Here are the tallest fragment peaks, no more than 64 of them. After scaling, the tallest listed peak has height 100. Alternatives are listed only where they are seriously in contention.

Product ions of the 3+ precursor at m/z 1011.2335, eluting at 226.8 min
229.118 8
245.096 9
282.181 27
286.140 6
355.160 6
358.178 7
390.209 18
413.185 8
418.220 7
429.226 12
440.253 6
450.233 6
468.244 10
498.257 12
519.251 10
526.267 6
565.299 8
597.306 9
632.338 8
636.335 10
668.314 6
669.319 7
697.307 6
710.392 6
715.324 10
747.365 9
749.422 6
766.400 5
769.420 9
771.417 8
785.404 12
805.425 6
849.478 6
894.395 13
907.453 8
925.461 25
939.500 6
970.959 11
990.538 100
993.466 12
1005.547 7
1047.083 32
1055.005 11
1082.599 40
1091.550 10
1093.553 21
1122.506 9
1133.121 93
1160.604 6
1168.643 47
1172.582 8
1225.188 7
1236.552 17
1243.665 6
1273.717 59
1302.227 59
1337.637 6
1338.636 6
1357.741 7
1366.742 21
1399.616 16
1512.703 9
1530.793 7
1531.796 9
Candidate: LSVEGPLATALPVLEGQTLTAGLRPEGWR
Probability: 90%
Also possible: nothing close
Modifications: none; Elemental formula: C136H223N37O41; Monoisotopic mass: 3030.6502 Da; Share of listed intensity explained: 56%; Measured neutral mass: 3030.679 Da
Annotation:
mz,ion
229.118,int. VE
282.181,b3-H2O
286.140,int. VEG
418.220,y3
468.244,b5-H2O
565.299,b6-H2O
749.422,b8-H2O
771.417,y14++
990.538,y18++
1005.547,precursor-NH3+++
1047.083,y19++
1082.599,y20++
1133.121,y21++
1168.643,y22++
1225.188,y23++
1273.717,y24++
1302.227,y25++
1357.741,y26-H2O++
1366.742,y26++
Probably mixed in: AGVDLDGSPIPAPM[Oxidation]LALYNEVM[Oxidation]DLESQR, charge 3, m/z 1011.83; its peaks: y3 390.209, y4 519.251, y5 632.338, b8 715.324, y6 747.365, y7 894.395, b10 925.461, y8 993.466, b12 1093.553, y9 1122.506, y10 1236.552, b14 1337.637, y11 1399.616, y12 1512.703

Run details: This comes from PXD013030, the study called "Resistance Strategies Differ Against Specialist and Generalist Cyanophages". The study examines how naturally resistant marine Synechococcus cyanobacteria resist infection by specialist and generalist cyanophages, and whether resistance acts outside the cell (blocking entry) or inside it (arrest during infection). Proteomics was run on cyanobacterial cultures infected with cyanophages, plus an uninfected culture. Conditions of this sample: organism: Synechococcus; treatment: cyanophage infection. Proteins were cut into peptides with trypsin. Acquired on Q Exactive with HCD.